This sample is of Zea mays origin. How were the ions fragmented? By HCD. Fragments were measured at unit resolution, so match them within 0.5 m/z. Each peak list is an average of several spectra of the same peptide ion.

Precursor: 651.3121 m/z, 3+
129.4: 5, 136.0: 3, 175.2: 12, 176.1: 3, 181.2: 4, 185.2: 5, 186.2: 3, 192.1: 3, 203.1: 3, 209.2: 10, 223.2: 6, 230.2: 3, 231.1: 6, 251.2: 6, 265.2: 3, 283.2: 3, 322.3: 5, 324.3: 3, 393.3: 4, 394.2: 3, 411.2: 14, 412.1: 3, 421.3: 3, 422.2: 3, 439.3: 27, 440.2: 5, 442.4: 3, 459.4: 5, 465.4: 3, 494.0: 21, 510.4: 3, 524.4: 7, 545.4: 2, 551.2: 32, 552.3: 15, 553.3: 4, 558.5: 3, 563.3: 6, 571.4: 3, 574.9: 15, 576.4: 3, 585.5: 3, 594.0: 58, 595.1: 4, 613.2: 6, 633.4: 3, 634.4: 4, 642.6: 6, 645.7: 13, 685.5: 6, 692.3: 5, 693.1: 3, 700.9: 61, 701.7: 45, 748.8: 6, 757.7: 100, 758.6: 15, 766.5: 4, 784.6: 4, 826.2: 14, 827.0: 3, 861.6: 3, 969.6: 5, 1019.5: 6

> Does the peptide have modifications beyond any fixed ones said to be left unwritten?
The answer is no.

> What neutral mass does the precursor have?
A neutral mass of 1950.914 Da follows from (m/z − 1.00728) × 3.

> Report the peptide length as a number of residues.
A total of 18 residues.

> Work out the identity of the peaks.
- 175.2: y1
- 459.4: y4
- 494.0: y9^2+
- 558.5: y10^2+
- 594.0: y11^2+
- 700.9: y13^2+
- 757.7: y14^2+
- 826.2: y15^2+
- 551.2: y15^3+
- 861.6: y16^2+
- 574.9: y16^3+
- 231.1: b2
- 439.3: b4
- 766.5: b7
- 576.4: b11^2+
- 442.4: y4-NH3
- 421.3: b4-H2O
- 633.4: b6-H2O
- 203.1: a2
- 411.2: a4
- 645.7: prec-H2O^3+
- 440.2: b4 13C

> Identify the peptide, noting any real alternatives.
1. DDAHLVDAEGQVNEAGRR, 0.99

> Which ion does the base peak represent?
What appears at m/z 757.7 is y14^2+, namely the last 14 residues (LVDAEGQVNEAGRR), charge 2+.

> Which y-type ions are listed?
y1, y4, y9, y10, y11, y13, y14, y15 and y16.

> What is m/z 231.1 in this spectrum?
m/z 231.1 corresponds to b2, i.e. the first 2 residues (DD), charge 1+.